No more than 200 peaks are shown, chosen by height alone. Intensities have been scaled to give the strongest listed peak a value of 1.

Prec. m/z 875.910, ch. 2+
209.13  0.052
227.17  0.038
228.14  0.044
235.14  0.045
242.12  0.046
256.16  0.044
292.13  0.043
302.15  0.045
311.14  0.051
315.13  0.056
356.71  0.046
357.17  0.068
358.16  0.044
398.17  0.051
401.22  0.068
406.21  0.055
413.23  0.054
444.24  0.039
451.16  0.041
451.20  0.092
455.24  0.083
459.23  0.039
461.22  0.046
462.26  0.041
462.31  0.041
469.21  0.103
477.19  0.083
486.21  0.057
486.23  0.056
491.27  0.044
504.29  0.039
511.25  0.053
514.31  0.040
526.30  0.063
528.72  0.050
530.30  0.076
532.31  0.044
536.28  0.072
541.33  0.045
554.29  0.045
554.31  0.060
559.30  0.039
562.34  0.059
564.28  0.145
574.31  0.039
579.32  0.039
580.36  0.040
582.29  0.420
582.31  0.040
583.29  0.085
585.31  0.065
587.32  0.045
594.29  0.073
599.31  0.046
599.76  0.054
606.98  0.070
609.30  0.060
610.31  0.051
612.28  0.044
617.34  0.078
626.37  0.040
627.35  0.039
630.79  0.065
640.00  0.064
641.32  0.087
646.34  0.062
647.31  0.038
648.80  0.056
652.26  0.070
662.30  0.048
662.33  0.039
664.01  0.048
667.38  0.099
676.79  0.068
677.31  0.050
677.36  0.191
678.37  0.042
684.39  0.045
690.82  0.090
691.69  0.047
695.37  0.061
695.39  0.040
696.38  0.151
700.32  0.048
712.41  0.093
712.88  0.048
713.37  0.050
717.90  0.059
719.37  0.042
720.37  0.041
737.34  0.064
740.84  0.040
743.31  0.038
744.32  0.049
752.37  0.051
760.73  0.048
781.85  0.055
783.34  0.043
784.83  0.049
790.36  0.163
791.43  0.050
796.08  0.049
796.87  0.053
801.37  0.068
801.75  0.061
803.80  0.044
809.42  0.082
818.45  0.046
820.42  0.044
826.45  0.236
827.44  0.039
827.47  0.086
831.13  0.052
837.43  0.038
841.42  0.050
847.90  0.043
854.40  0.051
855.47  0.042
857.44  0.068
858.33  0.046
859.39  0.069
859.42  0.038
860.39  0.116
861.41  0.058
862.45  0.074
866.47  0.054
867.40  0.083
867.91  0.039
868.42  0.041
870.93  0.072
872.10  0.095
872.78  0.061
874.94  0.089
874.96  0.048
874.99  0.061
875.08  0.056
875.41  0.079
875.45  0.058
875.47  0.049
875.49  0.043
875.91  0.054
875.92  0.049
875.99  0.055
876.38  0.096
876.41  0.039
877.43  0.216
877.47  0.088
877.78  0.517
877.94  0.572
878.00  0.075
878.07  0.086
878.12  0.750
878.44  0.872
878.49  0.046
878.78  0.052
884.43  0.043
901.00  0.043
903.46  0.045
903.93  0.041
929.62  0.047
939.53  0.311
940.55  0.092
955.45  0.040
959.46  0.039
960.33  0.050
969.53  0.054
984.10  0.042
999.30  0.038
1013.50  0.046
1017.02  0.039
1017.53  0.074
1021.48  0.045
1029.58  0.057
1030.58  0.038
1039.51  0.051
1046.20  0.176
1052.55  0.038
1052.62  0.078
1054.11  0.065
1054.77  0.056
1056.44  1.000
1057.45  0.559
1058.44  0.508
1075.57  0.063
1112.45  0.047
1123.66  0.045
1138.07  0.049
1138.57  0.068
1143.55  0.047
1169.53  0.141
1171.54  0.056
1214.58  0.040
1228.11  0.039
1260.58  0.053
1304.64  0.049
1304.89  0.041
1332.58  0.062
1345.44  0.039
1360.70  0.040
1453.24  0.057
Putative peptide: ALSFYIPTDFSSC(cam)SR - 0.60
Fragment annotation:
| m/z | ion |
|---|---|
| 743.31 | y6 |
| 858.33 | y7 |
| 1056.44 | y9 |
| 528.72 | y9++ |
| 1169.53 | y10 |
| 1332.58 | y11 |
| 582.29 | b5 |
| 695.37 | b6 |
| 401.22 | b4-H2O |
| 564.28 | b5-H2O |
| 677.36 | b6-H2O |
| 667.38 | a6 |
| 867.40 | p-NH3++ |
| 875.91 | p++ |
| 583.29 | b5 isotope |
| 678.37 | b6-H2O isotope |
| 867.91 | p-NH3++ isotope |
| 868.42 | p-NH3++ 2nd isotope |
| 1057.45 | y9 isotope |
| 1058.44 | y9 2nd isotope |

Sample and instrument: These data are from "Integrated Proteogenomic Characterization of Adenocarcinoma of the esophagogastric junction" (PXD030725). Sample source (organism): Homo sapiens. Experimental condition: material: esophagogastric junction tissue. The peptides result from digestion with trypsin. Instrument for these spectra: autoflex.